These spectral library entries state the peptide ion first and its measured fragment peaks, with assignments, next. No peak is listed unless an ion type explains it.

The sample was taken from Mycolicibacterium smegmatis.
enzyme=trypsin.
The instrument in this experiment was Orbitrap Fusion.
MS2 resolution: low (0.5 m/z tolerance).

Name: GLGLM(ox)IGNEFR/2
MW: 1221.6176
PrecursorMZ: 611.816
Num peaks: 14
120.20 16 Imm-F
143.08 71 a2
157.12 43 y1-H2O
171.11 41 b2
175.14 39 y1
228.15 39 b3
313.20 20 a4
322.18 29 y2
565.18 18 y4
622.29 100 y5
623.18 27 y5 iso1
735.39 80 y6
882.39 40 y7
1052.55 16 y9
Probability: 0.99

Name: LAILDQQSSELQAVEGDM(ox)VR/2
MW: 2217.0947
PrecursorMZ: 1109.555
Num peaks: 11
157.13 21 a2 or y1-H2O
175.13 60 y1
185.13 100 b2
298.22 89 b3
593.34 31 y5
675.26 22 y12(2+)
722.24 71 y6
821.45 37 y7
892.46 39 y8
1020.64 33 y9
1133.54 28 y10
Probability: 0.99

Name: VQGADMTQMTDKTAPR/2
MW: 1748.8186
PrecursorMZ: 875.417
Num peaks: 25
175.15 33 y1
211.11 44 b2-NH3
228.13 100 b2
272.14 36 y2
285.16 81 b3
343.22 44 y3
444.20 34 y4
453.16 25 b5-H2O
471.33 31 b5
572.42 83 y5
575.00 31 y10(2+)
640.54 50 y11(2+)
687.41 45 y6
733.41 94 y13(2+)
761.90 64 y14(2+)
788.44 45 y7
825.98 43 y15(2+)
919.49 66 y8
920.50 32 y8 iso1
1030.57 46 y9-NH3
1047.57 58 y9
1048.57 31 y9 iso1
1148.74 88 y10
1394.70 57 y12
1395.71 33 y12 iso1
Probability: 0.99

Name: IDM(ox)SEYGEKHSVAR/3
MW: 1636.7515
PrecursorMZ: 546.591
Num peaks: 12
136.08 6 Imm-Y
175.09 17 y1
201.19 8 a2
229.04 13 b2
432.26 27 y4
514.67 100 y9-H2O(2+)
523.70 20 y9(2+)
588.55 8 y10(2+)
679.35 24 y6-H2O
680.33 11 y6-H2O iso1
763.08 19 y13(2+)
883.46 10 y8
Probability: 0.99